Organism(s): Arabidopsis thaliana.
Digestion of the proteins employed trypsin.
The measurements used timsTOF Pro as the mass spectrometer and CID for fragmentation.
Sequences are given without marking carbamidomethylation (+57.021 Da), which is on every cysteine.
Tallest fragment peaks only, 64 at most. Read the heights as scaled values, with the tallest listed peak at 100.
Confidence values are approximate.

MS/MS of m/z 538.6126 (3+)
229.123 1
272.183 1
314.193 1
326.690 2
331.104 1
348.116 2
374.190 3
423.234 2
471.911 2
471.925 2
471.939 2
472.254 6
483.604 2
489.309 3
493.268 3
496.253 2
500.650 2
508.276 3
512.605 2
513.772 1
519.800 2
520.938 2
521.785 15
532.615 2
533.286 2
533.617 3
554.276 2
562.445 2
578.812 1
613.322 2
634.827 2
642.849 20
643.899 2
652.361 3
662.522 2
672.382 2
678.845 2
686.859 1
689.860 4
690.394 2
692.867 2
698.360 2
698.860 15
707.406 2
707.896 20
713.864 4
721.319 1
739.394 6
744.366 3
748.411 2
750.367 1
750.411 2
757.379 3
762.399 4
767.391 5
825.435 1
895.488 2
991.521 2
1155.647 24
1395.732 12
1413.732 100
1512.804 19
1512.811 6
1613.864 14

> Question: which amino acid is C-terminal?
R (arginine).

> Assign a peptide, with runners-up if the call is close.
TVEEIFKDYSARR [99%]

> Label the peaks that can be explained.
- y11, 1413.732
- y9, 1155.647
- y10^2, 642.849
- y12, 1512.804
- y11-17^2, 698.860
- y8^2, 521.785
- y11-18, 1395.732
- y6, 767.391
- y5, 652.361
- y11-18^2, 698.360
- y7, 895.488
- parent-18^3, 532.615
- b9-18^2, 554.276
- y6-17, 750.367
- internal VE, 229.123

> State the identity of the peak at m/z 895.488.
The ion y7 accounts for m/z 895.488: the last 7 residues (KDYSARR), charge 1+.

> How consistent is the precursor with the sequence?
The m/z calculates to 538.6142, so the error is -3.1 ppm.

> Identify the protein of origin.
PHD finger protein ALFIN-LIKE 2 (AL2, Q9SRM4), residues 12 to 24.

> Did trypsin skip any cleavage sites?
Yes, 2: after K7 and R12.